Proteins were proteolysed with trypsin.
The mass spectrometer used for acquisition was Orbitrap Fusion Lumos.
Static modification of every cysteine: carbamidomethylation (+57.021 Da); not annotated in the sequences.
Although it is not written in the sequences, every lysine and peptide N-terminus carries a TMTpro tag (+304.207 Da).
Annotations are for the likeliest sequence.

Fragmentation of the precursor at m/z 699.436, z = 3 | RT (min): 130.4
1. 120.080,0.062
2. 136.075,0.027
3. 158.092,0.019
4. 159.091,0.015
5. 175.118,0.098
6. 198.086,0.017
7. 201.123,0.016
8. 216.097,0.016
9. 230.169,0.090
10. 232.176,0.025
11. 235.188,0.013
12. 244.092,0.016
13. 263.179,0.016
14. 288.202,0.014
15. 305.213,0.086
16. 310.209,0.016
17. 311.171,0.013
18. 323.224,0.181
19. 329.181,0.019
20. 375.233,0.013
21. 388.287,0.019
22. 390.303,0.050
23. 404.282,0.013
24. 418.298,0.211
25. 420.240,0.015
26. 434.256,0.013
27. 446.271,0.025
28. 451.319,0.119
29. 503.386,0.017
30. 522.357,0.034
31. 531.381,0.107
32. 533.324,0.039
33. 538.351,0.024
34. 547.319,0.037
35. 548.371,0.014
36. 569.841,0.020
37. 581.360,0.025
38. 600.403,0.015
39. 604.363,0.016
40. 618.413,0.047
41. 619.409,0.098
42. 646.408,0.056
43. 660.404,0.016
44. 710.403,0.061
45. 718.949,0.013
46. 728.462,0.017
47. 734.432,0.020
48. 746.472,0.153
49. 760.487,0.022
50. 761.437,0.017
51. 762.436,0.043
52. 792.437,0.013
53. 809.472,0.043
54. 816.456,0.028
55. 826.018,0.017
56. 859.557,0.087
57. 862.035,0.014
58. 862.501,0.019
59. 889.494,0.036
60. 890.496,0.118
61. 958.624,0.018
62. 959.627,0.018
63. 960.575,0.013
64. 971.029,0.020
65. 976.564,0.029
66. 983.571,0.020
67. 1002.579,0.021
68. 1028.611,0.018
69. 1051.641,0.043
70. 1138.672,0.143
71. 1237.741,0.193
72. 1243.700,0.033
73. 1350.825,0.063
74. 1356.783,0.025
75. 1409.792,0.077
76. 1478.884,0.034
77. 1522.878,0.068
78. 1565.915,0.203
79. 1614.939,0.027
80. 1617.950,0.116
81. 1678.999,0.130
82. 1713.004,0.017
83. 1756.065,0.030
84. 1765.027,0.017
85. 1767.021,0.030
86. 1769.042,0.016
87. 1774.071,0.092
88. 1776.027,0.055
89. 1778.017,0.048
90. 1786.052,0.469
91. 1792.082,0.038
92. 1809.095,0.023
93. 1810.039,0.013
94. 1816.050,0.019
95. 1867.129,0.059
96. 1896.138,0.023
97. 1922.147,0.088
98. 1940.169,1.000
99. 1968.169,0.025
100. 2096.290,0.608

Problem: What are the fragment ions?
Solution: 158.092 is y1-NH3 | 175.118 is y1 | 305.213 is intact tag | 311.171 is LSQ-H2O internal | 329.181 is LSQ internal | 390.303 is a1 | 418.298 is b1 | 503.386 is a2 | 531.381 is b2 | 600.403 is b3-H2O | 618.413 is b3 | 728.462 is b4-H2O | 746.472 is b4 | 859.557 is b5 | 1237.741 is y8 | 1350.825 is y9 | 1478.884 is y10 | 1565.915 is y11 | 1678.999 is y12 | 1922.147 is b12

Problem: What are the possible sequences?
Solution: LLSQLKLGMDLTR (highly likely, 90%)

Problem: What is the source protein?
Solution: Oxysterol-binding protein-related protein 11 (Osbpl11, Q8CI95), residues 378 to 390.

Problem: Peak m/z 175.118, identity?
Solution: m/z 175.118 is due to y1, that is, the last residue (R), charge 1+.